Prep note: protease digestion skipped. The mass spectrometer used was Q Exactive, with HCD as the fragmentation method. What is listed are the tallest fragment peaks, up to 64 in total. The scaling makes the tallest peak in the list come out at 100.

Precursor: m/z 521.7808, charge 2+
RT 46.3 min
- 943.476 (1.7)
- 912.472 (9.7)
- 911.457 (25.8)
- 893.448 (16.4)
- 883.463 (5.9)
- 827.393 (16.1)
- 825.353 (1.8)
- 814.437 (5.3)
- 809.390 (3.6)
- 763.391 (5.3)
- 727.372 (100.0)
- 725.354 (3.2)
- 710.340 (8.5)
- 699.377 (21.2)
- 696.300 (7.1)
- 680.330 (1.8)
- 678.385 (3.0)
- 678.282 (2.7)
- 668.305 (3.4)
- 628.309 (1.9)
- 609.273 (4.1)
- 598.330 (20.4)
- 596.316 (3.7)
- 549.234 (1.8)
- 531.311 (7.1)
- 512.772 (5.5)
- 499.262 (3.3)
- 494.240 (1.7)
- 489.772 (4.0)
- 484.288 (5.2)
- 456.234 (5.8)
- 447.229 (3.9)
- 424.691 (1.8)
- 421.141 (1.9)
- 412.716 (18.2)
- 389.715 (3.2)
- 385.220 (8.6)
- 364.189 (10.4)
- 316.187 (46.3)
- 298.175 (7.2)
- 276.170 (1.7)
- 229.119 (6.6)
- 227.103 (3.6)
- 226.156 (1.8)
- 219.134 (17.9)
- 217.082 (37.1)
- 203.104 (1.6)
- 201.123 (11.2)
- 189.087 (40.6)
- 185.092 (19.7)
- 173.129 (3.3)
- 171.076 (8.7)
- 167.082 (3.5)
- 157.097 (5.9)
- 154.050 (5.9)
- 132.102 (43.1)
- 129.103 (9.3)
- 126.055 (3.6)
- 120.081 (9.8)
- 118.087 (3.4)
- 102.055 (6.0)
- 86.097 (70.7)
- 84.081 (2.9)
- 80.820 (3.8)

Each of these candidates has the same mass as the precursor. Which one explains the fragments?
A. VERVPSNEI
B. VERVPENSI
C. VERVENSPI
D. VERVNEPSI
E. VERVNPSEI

The answer is D. Ion matches (b and y): 8 for A, 10 for B, 11 for C, 14 for D and 9 for E.

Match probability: 99%
Peaks accounted for:
86.097,Imm-L/I
102.055,Imm-E
132.102,y1
157.097,internal-PS-CO
167.082,internal-PS-H2O
185.092,internal-PS
201.123,a2
219.134,y2
227.103,internal-EP
229.119,b2
298.175,y3-H2O
316.187,y3
364.189,b6^2
385.220,b3
412.716,b7^2
447.229,b8-H2O^2
456.234,b8^2
484.288,b4
499.262,internal-ERVN
512.772,prec-H2O^2
598.330,b5
699.377,a6
710.340,b6-NH3
727.372,b6
814.437,y7
883.463,a8
893.448,b8-H2O
911.457,b8
943.476,y8